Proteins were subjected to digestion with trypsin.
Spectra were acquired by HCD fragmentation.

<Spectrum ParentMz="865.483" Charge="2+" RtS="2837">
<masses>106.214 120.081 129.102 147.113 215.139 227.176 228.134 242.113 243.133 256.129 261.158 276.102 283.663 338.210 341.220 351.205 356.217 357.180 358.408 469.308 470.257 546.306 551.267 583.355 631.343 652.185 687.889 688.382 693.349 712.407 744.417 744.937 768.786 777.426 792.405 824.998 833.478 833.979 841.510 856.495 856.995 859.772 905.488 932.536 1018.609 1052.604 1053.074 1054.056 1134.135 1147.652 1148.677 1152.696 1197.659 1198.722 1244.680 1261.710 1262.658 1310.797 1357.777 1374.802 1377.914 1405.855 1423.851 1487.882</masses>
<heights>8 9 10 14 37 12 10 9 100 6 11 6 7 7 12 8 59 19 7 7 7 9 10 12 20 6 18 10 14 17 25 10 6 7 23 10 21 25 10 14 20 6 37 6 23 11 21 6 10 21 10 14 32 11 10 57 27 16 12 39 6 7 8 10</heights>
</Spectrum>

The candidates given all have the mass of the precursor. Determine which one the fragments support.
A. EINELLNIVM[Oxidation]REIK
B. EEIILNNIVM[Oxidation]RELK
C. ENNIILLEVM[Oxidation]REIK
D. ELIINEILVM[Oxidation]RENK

Select D (ELIINEILVM[Oxidation]RENK). Tally of matched b and y ions: 4 for A, 1 for B, 1 for C and 12 for D.

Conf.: near certain, 99%
Fragment annotation: 243.133 [b2+] | 356.217 [b3+] | 215.139 [a2+] | 905.488 [y7+] | 1197.659 [y10-CH4SO+] | 744.417 [y12++] | 792.405 [y6+] | 631.343 [y10++] | 357.180 [internal-INE] | 693.349 [y5+] | 147.113 [y1+] | 341.220 [internal-IIN] | 583.355 [b5+] | 261.158 [y2+] | 129.102 [y1-H2O+] | 546.306 [y4+] | 338.210 [b3-H2O+] | 469.308 [b4+]